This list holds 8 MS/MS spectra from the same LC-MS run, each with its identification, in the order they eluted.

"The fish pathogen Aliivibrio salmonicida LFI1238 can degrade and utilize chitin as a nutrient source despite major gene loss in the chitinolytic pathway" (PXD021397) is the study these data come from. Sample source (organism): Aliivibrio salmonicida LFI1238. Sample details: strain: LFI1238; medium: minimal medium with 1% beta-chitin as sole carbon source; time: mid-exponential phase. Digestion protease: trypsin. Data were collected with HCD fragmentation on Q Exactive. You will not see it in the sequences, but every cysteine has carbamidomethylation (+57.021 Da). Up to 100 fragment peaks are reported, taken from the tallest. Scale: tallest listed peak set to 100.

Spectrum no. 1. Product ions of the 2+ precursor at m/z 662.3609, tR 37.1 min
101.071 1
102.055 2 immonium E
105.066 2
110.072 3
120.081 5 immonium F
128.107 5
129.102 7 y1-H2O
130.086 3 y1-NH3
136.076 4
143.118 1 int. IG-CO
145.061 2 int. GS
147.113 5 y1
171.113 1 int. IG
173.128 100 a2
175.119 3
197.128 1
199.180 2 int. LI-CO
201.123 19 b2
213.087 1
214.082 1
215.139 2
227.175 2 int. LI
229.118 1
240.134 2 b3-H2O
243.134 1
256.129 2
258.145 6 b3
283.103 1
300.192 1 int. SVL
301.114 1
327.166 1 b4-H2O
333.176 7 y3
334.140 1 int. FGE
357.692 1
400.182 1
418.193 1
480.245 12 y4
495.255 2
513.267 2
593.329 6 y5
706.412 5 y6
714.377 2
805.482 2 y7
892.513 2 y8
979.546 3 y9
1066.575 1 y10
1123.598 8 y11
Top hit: SIGSSSVLIFGEK (confidence 99%)
Precursor mass error: -0.7 ppm; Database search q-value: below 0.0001; Precursor neutral mass: 1322.707 Da

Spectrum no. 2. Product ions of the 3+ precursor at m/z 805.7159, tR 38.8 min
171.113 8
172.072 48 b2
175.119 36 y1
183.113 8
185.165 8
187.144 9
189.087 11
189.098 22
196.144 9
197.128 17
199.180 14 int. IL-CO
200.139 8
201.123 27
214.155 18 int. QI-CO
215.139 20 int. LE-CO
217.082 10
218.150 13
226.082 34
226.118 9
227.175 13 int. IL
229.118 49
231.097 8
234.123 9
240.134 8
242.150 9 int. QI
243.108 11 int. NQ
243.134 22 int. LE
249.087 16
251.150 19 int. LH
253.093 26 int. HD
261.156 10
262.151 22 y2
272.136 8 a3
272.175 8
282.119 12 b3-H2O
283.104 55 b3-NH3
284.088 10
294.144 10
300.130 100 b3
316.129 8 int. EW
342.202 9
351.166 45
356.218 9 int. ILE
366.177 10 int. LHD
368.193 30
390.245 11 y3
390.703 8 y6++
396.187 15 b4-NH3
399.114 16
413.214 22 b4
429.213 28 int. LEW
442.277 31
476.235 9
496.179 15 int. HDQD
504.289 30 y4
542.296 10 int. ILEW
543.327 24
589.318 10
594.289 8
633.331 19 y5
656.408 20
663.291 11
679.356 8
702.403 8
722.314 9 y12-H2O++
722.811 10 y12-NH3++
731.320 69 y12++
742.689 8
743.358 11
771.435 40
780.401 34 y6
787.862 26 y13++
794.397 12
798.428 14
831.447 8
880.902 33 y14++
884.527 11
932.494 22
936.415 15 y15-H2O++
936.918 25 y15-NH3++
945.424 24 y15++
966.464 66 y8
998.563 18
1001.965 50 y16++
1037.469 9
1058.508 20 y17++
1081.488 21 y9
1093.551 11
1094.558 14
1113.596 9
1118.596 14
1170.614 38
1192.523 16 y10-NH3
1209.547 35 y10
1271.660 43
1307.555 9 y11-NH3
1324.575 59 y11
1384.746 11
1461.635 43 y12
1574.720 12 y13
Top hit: GNQILEWLHDQDGEFENKSR (confidence 99%)
Precursor mass error: +0.3 ppm; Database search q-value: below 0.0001; Precursor neutral mass: 2414.126 Da

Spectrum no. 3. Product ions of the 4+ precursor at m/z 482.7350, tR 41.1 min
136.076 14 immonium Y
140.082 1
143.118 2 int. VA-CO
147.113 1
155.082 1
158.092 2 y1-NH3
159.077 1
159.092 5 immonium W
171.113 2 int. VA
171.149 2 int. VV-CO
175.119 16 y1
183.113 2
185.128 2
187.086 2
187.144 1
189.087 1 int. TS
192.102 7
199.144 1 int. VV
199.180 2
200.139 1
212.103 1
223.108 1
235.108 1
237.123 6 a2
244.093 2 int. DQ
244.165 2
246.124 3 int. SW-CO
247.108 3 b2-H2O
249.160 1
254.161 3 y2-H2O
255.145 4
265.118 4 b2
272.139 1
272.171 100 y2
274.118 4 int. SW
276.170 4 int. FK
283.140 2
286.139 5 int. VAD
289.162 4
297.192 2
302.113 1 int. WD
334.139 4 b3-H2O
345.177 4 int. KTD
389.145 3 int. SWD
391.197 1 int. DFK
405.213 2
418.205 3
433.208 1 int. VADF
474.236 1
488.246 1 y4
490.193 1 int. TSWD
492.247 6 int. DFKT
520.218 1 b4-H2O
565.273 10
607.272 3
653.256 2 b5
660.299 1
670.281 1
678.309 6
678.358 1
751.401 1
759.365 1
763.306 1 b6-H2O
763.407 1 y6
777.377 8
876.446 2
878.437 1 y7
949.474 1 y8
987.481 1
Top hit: YTSWDQVVADFKTDPR (confidence 99%)
Precursor mass error: -0.2 ppm; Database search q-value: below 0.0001; Precursor neutral mass: 1926.911 Da

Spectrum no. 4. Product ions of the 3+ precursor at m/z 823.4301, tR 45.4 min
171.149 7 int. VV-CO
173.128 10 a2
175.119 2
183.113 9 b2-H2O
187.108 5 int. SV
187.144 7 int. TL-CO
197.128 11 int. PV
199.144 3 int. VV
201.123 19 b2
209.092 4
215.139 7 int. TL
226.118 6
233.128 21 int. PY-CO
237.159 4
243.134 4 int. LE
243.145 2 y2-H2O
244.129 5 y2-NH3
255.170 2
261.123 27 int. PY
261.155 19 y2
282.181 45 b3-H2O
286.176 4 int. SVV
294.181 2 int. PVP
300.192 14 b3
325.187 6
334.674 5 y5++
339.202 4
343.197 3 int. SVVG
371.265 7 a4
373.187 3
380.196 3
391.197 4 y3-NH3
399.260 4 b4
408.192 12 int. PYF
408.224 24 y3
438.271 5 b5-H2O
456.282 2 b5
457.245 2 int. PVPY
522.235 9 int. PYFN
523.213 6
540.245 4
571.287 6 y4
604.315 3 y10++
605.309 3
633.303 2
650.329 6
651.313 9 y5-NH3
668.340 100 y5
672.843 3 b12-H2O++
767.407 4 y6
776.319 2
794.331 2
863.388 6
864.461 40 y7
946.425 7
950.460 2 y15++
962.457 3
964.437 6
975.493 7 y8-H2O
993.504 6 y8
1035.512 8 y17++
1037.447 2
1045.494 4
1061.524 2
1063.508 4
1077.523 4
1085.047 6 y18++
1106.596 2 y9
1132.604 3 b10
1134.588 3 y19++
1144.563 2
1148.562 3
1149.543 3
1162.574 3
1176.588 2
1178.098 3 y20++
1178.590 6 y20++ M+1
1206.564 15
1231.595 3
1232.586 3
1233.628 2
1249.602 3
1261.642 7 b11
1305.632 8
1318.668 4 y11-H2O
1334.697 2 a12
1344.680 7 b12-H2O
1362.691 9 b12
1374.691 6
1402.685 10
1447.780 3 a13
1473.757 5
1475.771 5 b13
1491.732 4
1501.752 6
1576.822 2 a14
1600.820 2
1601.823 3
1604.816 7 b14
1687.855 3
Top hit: ISVVGIYRDEETLEPVPYFNK (confidence 99%)
Precursor mass error: +2.0 ppm; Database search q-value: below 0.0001; Precursor neutral mass: 2467.268 Da

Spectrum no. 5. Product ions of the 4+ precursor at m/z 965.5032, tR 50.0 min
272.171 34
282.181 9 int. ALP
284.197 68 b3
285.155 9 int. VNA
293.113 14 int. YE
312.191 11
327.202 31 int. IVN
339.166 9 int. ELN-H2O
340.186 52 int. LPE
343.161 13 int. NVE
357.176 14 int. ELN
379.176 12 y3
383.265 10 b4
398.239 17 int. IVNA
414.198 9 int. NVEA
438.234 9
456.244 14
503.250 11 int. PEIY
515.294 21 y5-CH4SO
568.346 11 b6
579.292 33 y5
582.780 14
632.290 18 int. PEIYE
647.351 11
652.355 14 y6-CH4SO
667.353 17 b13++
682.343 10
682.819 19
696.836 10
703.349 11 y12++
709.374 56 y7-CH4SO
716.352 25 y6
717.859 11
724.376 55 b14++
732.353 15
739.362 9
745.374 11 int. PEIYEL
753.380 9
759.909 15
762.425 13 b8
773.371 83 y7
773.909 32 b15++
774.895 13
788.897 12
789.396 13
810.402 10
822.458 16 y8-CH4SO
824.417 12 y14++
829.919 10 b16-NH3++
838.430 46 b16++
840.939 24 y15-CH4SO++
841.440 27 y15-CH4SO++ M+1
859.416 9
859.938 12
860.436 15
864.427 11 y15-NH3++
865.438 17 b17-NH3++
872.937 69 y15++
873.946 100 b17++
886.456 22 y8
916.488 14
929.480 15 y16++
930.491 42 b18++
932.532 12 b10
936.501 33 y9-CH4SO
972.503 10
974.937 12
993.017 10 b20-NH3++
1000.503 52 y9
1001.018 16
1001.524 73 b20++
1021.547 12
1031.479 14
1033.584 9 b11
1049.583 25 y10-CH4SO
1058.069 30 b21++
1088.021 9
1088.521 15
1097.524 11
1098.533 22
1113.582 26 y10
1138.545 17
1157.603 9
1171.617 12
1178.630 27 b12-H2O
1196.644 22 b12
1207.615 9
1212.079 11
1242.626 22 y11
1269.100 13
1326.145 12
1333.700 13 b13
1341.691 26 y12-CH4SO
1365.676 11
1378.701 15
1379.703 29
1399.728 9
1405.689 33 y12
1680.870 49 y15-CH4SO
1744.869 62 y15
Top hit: GLIVNAGHGLTYHNVEAIAALPEIYELNIGHSIM[+15.9949]GR (confidence 99%)
Precursor mass error: -1.3 ppm; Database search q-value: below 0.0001; Precursor neutral mass: 3857.984 Da

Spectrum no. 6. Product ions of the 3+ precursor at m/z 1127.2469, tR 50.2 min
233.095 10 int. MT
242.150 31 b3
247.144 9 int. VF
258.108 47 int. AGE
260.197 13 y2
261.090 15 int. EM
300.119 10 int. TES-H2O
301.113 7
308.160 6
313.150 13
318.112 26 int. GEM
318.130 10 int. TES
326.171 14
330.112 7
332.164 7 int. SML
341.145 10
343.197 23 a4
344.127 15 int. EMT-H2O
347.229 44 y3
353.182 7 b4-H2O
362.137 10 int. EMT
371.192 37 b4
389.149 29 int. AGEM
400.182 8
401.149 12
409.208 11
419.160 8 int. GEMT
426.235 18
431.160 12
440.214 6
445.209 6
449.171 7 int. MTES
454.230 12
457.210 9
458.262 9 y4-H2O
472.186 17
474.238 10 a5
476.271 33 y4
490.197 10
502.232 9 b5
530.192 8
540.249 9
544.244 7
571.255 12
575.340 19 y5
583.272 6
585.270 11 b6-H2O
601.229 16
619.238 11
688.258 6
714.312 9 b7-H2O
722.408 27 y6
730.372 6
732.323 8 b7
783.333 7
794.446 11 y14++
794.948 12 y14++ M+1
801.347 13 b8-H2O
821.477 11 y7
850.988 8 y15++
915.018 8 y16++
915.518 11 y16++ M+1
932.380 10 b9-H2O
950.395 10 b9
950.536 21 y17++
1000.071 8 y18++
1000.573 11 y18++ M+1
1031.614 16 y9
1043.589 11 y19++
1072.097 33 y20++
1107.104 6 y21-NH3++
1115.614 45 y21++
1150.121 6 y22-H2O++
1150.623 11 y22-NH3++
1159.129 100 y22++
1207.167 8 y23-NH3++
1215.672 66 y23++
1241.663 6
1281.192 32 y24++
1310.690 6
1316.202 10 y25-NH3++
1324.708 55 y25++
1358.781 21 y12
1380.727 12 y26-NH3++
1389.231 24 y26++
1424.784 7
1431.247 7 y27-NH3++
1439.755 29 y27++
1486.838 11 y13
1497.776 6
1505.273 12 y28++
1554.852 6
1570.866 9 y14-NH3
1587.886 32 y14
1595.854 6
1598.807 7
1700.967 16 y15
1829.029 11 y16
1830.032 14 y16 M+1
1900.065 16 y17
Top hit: IAGEMTESMLSSGSVAQITQGNRPIVFVESIK (confidence 99%)
Precursor mass error: +0.8 ppm; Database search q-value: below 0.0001; Precursor neutral mass: 3378.719 Da

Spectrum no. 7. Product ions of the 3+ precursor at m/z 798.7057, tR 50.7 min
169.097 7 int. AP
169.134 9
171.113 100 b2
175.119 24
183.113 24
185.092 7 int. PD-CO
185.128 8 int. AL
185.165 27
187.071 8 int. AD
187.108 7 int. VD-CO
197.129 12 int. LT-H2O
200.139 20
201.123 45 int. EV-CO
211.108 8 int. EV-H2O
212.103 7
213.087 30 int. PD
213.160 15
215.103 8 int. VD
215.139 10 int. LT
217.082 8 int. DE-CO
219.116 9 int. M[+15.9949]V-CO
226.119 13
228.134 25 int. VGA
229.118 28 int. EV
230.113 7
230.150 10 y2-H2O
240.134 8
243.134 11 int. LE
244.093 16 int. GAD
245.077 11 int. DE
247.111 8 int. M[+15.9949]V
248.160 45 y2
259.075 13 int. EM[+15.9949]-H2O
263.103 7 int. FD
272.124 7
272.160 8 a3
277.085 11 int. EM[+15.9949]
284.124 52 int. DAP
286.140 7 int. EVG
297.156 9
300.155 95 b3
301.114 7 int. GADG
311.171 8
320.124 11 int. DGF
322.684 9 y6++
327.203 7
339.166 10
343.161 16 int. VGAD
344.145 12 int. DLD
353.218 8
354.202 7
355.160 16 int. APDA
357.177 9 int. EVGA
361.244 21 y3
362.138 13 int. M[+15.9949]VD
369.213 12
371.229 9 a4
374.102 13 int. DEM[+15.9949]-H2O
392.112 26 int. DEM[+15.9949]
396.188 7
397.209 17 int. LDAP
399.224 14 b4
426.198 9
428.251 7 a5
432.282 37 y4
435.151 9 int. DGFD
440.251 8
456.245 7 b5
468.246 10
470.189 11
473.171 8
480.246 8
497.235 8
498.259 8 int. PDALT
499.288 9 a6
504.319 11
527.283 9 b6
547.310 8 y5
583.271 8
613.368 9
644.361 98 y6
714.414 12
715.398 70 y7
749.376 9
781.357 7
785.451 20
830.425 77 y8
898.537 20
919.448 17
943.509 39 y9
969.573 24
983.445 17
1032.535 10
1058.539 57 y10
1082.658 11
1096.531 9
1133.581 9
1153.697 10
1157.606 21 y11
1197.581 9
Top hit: GLEVGADGFDEM[+15.9949]VDLDAPDALTK (confidence 99%)
Precursor mass error: +0.3 ppm; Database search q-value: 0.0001; Precursor neutral mass: 2393.095 Da
Further peaks fit a co-eluting peptide: EAATAALAIATPLLDR, charge 2, m/z 798.95; its peaks: y1 = 175.119; b3 = 272.124; y5 = 613.368; y6 = 714.414; y7 = 785.451; y8 = 898.537; y9 = 969.573; y10 = 1082.658; y11 = 1153.697

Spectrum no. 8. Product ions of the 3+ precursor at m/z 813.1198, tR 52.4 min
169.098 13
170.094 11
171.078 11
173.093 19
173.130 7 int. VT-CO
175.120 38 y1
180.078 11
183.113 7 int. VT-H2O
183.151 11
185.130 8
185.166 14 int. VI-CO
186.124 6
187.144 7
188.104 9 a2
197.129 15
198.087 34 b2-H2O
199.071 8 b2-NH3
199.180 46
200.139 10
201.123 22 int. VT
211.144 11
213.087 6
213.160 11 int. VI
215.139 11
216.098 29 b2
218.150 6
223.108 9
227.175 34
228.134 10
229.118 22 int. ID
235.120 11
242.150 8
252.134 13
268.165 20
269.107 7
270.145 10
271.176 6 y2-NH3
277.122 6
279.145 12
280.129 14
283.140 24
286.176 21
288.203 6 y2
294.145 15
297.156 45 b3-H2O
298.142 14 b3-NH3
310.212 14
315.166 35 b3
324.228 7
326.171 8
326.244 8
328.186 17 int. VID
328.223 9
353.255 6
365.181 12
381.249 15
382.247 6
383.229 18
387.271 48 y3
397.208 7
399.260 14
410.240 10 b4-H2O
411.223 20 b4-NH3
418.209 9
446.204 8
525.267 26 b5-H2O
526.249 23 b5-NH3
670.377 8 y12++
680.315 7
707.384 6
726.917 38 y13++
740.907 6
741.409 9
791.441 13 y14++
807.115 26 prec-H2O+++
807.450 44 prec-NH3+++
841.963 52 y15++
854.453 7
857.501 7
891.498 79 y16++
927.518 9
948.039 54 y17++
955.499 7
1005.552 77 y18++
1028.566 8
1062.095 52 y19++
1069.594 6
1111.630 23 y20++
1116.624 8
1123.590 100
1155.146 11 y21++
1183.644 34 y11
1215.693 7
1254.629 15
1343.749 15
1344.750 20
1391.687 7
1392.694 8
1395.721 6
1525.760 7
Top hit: QSVIDIVTELRPGTNVNVDVIR (confidence 99%)
Precursor mass error: +1.6 ppm; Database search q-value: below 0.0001; Precursor neutral mass: 2436.338 Da